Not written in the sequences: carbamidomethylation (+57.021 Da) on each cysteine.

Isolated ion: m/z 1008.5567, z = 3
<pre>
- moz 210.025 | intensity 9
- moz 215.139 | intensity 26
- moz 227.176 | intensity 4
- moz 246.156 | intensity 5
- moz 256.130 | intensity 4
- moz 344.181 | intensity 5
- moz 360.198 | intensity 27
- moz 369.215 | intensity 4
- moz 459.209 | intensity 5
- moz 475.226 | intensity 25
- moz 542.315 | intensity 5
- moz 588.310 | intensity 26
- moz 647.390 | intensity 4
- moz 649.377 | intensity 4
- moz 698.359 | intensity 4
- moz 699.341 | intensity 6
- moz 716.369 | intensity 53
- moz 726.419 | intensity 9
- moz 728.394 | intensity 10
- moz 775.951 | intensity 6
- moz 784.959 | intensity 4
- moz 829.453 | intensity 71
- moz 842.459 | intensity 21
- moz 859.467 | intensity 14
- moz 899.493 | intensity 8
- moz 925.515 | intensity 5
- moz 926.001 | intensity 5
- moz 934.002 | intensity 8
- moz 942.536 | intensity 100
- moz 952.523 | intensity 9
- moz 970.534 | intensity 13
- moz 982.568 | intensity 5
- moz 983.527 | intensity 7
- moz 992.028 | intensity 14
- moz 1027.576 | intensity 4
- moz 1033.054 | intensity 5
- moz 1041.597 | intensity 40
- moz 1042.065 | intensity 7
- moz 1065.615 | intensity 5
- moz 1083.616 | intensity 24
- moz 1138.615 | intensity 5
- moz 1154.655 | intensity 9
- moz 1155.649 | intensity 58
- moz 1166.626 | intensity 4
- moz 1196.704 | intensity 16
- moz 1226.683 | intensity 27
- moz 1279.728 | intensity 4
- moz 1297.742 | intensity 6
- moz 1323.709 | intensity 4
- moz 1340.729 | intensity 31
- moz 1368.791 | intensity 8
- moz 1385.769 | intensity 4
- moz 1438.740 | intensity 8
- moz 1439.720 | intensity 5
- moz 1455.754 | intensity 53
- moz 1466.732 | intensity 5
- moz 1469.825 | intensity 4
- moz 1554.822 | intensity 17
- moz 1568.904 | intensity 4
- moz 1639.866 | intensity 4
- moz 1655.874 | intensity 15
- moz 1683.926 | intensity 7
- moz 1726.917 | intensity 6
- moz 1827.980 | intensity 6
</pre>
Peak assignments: y2 (246.156) | y3 (360.198) | y4 (475.226) | y5 (588.310) | y6 (716.369) | y7 (829.453) | y8 (942.536) | y9 (1041.597) | y10 (1155.649) | y11 (1226.683) | y12 (1340.729) | y13 (1455.754) | y14 (1554.822) | y15 (1655.874) | y16 (1726.917) | y19++ (1027.576) | b2 (215.139) | b3 (344.181) | b4 (459.209) | b6 (728.394) | b8 (970.534) | b9 (1083.616) | b9++ (542.315) | b10 (1196.704) | b11 (1297.742) | b11++ (649.377) | b12 (1368.791) | b13 (1469.825) | b14 (1568.904) | b14++ (784.959) | b15 (1683.926) | b15++ (842.459) | b16++ (899.493) | b18++ (992.028) | b21++ (1154.655) | y6-H2O (698.359) | y6-NH3 (699.341) | y8-NH3 (925.515) | y10-NH3 (1138.615) | y12-NH3 (1323.709) | y13-NH3 (1438.740) | b8-H2O (952.523) | b9-H2O (1065.615) | b11-H2O (1279.728) | b13-H2O++ (726.419) | b14-H2O++ (775.951) | b17-H2O++ (926.001) | b19-NH3++ (1033.054) | IL internal (227.176)
Best candidate: TIEDLRNKILTATVDNANVLLQIDNAR
Chance of being right: 99%
Mods: none | Formula: C129H223N39O44 | Monoisotopic mass: 3022.6411 Da | Precursor mass error: +2.4 ppm | Bond coverage: 22 of 26 | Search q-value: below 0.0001 | Source protein: Keratin, type I cytoskeletal 14 (KRT14, P02533) | Protein positions: 168-194 | Organism: Homo sapiens

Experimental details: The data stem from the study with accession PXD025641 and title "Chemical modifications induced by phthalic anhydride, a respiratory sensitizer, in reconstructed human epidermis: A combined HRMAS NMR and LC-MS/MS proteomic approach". The analysed material came from Homo sapiens. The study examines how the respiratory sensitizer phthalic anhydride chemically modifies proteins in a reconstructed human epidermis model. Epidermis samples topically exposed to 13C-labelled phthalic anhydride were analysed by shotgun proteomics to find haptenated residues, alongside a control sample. Conditions of this sample: material: reconstructed human epidermis; treatment: phthalic anhydride (13C). Proteins were subjected to digestion with trypsin. Measured on Q Exactive HF.